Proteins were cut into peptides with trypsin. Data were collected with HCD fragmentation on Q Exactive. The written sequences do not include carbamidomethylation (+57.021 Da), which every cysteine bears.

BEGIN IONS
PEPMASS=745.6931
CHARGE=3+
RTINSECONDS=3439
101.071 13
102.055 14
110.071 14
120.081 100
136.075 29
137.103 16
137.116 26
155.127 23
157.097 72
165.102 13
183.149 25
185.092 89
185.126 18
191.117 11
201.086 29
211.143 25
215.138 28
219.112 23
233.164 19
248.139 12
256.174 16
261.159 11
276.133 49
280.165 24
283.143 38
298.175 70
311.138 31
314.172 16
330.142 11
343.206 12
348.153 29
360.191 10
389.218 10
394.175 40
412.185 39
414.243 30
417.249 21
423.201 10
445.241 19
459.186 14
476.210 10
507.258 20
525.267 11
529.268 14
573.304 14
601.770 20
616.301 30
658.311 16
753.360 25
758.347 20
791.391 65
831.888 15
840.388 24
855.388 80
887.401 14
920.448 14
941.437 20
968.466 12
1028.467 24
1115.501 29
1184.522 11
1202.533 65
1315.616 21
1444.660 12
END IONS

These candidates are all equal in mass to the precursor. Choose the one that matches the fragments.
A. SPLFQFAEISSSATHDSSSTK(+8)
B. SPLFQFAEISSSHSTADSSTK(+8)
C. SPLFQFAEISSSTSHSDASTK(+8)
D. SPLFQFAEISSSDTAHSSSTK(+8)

Candidate C. Matching the b and y ions to the spectrum gives 18 for A, 19 for B, 23 for C and 18 for D.

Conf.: 99%
Assignments: imm(F) at 120.08, b2 at 185.09, a2 at 157.10, b3 at 298.18, y12 at 1202.53, FQ internal at 276.13, y8-NH3^2+ at 412.19, y6 at 616.30, y4 at 414.24, AE internal at 201.09, y11 at 1115.50, FAE internal at 348.15, y1-H2O at 137.12, PL internal at 211.14, PL-CO internal at 183.15, y7 at 753.36, b3-H2O at 280.17, y10 at 1028.47, y8 at 840.39, FA internal at 219.11, y1 at 155.13, y13 at 1315.62, a4 at 417.25, y15^2+ at 758.35, y12^2+ at 601.77, y9 at 941.44, b4 at 445.24, LF-CO internal at 233.16, y2 at 256.17, y13^2+ at 658.31, AEI internal at 314.17, y16^2+ at 831.89, b8 at 920.45, y5 at 529.27, imm(H) at 110.07, imm(E) at 102.06, y17-NH3^2+ at 887.40, b5 at 573.30, imm(Q) at 101.07, FQ-CO internal at 248.14, y3 at 343.21, y14 at 1444.66, y12-H2O at 1184.52, FA-CO internal at 191.12, LF internal at 261.16, FAE-H2O internal at 330.14, FQF internal at 423.20, LFQ internal at 389.22, QFAE internal at 476.21